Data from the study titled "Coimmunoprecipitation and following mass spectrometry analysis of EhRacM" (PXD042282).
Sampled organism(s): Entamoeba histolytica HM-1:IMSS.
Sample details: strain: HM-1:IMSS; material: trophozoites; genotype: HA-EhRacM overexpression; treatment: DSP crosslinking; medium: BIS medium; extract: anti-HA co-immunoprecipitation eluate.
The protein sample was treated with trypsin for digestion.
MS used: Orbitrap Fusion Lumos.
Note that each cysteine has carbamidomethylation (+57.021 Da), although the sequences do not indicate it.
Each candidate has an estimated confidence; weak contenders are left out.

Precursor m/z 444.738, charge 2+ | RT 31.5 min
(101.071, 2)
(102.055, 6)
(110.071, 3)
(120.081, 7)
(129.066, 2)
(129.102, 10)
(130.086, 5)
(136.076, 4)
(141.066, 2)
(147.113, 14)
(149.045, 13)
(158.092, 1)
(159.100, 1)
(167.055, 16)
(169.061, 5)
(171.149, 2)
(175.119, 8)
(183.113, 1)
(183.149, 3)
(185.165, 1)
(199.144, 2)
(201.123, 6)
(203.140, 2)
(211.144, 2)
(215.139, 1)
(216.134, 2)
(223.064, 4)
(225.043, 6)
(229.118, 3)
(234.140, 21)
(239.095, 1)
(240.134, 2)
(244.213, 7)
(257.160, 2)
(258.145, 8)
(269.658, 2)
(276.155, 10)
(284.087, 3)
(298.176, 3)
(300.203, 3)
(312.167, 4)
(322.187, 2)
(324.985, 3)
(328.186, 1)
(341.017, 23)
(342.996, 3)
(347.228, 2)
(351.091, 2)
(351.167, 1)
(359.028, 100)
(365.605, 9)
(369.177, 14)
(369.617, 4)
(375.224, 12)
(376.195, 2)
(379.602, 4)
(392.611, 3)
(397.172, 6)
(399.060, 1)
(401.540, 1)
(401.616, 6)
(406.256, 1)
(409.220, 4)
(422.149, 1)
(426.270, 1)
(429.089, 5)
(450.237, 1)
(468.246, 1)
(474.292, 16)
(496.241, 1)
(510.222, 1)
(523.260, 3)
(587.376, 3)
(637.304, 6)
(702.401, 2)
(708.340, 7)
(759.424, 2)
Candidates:
  EGDIVVEK, probability 0.99
Share of listed intensity explained: 23%; Bonds covered: 7 of 7; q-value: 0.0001; Protein's organism: Entamoeba histolytica; Stretches of unproven order: none
Fragment ions:
ion	m/z
a1	102.06
y1-H2O	129.10
y1-NH3	130.09
y1	147.11
b2-H2O	169.06
y2-H2O	258.15
y2	276.16
b3-H2O	284.09
int. DIV	328.19
y3	375.22
b4-H2O	397.17
y4	474.29
b5-H2O	496.24
y5	587.38
y6	702.40
y7	759.42